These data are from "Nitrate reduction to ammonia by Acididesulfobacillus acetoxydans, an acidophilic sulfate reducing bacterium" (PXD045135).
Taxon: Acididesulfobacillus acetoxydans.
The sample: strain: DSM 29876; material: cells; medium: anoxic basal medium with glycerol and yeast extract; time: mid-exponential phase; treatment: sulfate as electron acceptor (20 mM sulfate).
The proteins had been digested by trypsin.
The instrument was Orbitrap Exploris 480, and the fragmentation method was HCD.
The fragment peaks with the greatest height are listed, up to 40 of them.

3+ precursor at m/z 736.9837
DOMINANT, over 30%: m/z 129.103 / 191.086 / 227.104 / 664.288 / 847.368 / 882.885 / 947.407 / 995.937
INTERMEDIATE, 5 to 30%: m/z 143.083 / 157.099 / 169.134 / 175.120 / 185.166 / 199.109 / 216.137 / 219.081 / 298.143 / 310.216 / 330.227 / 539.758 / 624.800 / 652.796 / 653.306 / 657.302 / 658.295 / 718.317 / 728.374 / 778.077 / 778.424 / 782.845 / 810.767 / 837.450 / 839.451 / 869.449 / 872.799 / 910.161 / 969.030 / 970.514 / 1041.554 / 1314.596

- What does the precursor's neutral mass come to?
  First m/z − 1.00728, then × 3: 2207.929 Da.

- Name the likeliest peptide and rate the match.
    SMPEAEEMPEAERMSEAER - very high, 99%

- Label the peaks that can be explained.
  {"175.120": "y1 +R", "539.758": "y9++", "652.796": "y11++ +PE", "718.317": "y12++ +M", "782.845": "y13++ +E", "847.368": "y14++ +E", "882.885": "y15++ +A", "947.407": "y16++ +E", "995.937": "y17++ +P", "664.288": "y17+++", "219.081": "b2 +SM", "191.086": "a2", "199.109": "int. PE-CO", "227.104": "int. PE", "298.143": "int. PEA"}